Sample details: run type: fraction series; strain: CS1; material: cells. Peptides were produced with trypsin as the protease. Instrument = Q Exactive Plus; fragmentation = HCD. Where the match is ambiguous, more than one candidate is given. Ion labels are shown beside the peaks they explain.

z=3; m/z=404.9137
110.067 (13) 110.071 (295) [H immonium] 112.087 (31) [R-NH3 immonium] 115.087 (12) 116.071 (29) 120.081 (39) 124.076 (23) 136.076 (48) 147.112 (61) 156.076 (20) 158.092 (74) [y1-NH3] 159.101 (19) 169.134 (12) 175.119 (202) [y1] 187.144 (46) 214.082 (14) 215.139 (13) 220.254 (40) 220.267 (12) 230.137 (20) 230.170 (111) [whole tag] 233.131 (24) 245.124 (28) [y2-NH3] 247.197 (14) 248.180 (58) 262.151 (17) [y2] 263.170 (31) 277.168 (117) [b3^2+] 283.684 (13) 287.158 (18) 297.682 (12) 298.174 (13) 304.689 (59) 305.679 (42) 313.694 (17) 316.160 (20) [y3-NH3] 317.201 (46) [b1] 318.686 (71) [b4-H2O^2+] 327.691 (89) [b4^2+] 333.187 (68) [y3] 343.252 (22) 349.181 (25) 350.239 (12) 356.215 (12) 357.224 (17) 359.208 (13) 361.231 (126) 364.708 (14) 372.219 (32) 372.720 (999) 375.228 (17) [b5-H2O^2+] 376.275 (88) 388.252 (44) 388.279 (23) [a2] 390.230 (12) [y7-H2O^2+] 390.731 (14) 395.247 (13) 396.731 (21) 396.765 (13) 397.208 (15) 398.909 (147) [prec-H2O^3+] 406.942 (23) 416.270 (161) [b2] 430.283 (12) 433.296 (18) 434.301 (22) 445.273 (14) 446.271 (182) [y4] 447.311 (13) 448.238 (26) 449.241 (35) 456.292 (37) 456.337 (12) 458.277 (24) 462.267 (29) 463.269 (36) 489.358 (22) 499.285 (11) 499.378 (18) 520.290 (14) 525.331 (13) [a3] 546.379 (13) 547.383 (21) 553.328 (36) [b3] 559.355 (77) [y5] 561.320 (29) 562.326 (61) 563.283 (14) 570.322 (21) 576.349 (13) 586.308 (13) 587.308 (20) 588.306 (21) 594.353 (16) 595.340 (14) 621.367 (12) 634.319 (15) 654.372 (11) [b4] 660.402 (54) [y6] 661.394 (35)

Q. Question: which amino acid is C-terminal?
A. That is arginine (R).

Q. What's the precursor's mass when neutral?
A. Subtract 1.00728 from the m/z and multiply the result by 3: 1211.719 Da.

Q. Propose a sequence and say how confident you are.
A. [TMT6plex]-SVHTILASR
Probability correct: 0.99

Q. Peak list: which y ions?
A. y1, y2, y3, y4, y5 and y6.